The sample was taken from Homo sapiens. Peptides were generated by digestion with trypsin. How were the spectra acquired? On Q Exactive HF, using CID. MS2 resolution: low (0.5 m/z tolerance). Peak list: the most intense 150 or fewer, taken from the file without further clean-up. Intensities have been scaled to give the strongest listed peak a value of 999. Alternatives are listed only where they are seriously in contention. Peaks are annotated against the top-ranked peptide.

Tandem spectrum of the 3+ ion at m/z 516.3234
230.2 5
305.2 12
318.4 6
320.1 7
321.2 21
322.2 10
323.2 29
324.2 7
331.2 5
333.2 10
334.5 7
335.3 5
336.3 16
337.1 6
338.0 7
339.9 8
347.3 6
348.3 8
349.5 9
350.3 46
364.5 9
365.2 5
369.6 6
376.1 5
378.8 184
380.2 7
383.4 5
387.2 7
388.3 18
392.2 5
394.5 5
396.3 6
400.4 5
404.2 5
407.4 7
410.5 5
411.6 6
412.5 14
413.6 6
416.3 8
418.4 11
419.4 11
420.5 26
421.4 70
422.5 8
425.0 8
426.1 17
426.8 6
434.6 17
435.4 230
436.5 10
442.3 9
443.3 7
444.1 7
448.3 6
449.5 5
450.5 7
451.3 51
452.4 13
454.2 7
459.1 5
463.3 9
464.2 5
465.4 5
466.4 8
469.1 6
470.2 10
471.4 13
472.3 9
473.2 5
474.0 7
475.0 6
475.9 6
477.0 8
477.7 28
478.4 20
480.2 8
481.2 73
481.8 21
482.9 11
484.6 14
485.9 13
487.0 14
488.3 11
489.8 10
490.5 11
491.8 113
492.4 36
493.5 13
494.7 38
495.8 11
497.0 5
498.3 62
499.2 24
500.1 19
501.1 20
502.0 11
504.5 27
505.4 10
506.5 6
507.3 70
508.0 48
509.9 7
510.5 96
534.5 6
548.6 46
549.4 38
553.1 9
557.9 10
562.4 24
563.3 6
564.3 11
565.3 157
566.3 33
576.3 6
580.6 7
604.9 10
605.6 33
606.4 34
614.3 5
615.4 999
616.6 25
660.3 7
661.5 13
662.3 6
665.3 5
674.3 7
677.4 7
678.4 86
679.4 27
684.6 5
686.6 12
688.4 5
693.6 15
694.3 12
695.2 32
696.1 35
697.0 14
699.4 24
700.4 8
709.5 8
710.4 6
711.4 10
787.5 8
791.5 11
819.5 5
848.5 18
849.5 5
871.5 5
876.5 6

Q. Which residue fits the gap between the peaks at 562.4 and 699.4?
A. The spacing of 137.0 matches histidine (H), whose residue mass is 137.1.

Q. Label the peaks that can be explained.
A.
mz,ion
451.3,y1 +K[+304.2071]
565.3,y2 +N
678.4,y3 +I
562.4,b3 +[+304.2071]-SLG
699.4,b4 +H
350.3,b4^2+
378.8,b5^2+ +G
435.4,b6^2+ +L
491.8,b7^2+ +I
510.5,precursor-H2O^3+
452.4,y1 isotope
563.3,b3 isotope
566.3,y2 isotope
679.4,y3 isotope
700.4,b4 isotope

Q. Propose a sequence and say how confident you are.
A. [+304.2071]-SLGHGLINK[+304.2071]
Posterior probability: 0.98

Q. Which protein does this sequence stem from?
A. WD repeat-containing protein 36 (WDR36, Q8NI36), residues 361 to 369.

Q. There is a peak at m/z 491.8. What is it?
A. It is b7^2+ at m/z 491.8: the first 7 residues (SLGHGLI), charge 2+.

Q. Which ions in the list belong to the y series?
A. y1, y2 and y3.